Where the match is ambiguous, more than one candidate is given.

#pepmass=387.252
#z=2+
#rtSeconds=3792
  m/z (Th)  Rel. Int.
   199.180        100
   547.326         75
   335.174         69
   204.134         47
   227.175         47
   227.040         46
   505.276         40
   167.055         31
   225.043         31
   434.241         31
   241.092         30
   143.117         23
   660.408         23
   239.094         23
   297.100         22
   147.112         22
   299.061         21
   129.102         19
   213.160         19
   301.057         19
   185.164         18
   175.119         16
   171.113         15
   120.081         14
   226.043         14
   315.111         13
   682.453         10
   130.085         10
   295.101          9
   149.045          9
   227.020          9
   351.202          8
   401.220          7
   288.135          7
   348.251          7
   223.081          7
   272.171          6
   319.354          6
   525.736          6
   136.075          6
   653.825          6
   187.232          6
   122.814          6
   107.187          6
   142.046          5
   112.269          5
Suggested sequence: LLIVMGK
P(correct): 99%
Modifications: none | Elemental formula: C36H68N8O8S | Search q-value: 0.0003 | Taxon: Marchantia polymorpha | Neutral mass: 772.489 Da
Peak identities: 129.102: y1-H2O | 130.085: y1-NH3 | 147.112: y1 | 185.164: internal IV-CO | 199.180: a2 | 204.134: y2 | 213.160: internal IV | 227.175: b2 | 288.135: internal VMG | 335.174: y3 | 401.220: internal IVMG | 434.241: y4 | 547.326: y5 | 660.408: y6

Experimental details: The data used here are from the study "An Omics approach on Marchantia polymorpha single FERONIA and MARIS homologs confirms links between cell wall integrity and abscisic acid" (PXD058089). The sample was prepared from Marchantia polymorpha. Recorded for this sample: run type: fraction series; material: thallus with rhizoids; pooled conditions: Tak-1, Tak-2, Mpfer-1, Mpmri-1; extract: strong cation exchange fractionation; fraction: SCX fraction 6. Digestion: trypsin. For these measurements the instrument was Q Exactive Plus and fragmentation was done by HCD.